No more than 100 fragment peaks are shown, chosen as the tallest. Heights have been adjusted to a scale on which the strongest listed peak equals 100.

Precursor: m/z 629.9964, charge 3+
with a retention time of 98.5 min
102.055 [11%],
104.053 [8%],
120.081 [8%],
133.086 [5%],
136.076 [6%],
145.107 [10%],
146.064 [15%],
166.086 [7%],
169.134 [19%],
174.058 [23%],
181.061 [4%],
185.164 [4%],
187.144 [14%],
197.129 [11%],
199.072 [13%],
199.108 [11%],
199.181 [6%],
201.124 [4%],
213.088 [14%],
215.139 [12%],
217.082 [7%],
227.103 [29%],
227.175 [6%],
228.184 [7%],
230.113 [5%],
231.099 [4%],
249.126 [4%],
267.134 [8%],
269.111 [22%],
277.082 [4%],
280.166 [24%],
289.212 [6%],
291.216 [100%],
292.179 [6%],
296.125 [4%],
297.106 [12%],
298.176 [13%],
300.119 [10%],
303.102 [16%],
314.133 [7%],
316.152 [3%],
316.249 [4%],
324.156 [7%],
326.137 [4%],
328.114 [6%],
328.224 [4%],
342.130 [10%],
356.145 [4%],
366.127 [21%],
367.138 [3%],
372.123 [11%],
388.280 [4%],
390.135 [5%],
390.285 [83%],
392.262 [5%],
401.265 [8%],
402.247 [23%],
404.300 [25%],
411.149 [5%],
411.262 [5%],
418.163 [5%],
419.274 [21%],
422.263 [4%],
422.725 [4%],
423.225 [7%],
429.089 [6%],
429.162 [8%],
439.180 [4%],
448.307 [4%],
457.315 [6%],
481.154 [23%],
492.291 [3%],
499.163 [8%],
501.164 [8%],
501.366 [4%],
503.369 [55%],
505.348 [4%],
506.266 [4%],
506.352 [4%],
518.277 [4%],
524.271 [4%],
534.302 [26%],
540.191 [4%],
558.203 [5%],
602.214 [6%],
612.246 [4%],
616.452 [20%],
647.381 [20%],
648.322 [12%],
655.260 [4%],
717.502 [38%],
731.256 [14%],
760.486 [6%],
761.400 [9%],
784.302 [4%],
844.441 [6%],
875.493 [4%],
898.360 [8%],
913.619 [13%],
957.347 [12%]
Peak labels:
y1 291.216
y2 390.285
y3 503.369
y4 616.452
y5 717.502
y7 913.619
y7²⁺ 457.315
b1 174.058
b2 303.102
b3 390.135
y7-H2O²⁺ 448.307
b3-H2O 372.123
b4-H2O 501.164
b5-H2O 602.214
b6-H2O 731.256
b8-H2O 957.347
a1 146.064
int. PVT-H2O 280.166
int. PVT 298.176
int. PEP 324.156
int. TLL 328.224
int. EPE 356.145
int. PVTL 411.262
int. PEPV 423.225
int. PEPVT 524.271
imm E 102.055
imm M 104.053
What it could be: {"[Acetyl]-MESETEPEPVTLLVK[iTRAQ4plex]": "very high, 99%"}
Molecular formula: C80[13C]3H138N17[15N]O29S; Precursor mass error: +0.3 ppm; Bond coverage: 9 of 14; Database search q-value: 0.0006; Protein match: Homocysteine-responsive endoplasmic reticulum-resident ubiquitin-like domain member 1 protein (HERPUD1, Q15011); Protein positions: 1-15; Organism: Homo sapiens; Precursor neutral mass: 1886.967 Da

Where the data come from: Derived from Homo sapiens. Sample conditions: strain: HCT116; material: cells; health: colorectal cancer; itraq mix: metastatic clone (116, 117) vs non-metastatic parent clone (114, 115). The sample was digested using trypsin. MS/MS acquired on LTQ Orbitrap Velos.